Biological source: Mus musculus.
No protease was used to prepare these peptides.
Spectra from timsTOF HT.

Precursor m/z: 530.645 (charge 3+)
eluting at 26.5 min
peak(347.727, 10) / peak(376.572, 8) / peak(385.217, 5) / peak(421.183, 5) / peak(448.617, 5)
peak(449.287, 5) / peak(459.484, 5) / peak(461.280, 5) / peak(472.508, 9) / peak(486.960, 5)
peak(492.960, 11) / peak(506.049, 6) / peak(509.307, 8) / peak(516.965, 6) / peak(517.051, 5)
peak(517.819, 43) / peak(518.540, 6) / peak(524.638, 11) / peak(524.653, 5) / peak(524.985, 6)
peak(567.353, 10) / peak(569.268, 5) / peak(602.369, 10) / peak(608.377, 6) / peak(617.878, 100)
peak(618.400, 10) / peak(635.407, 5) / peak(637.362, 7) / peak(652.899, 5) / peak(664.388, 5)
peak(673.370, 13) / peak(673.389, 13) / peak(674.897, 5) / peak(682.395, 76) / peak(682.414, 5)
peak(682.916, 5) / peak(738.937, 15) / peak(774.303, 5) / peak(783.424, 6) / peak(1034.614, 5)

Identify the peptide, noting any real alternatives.
[Acetyl]-ALETVPKDLRHLR, 99%

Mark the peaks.
347.727 = y5(2+), 385.217 = int DLR, 492.960 = y12(3+), 509.307 = y8-17(2+), 517.819 = y8(2+), 524.638 = precursor-18(3+), 567.353 = y9(2+), 617.878 = y10(2+), 673.389 = y11-18(2+), 682.395 = y11(2+), 738.937 = y12(2+), 1034.614 = y8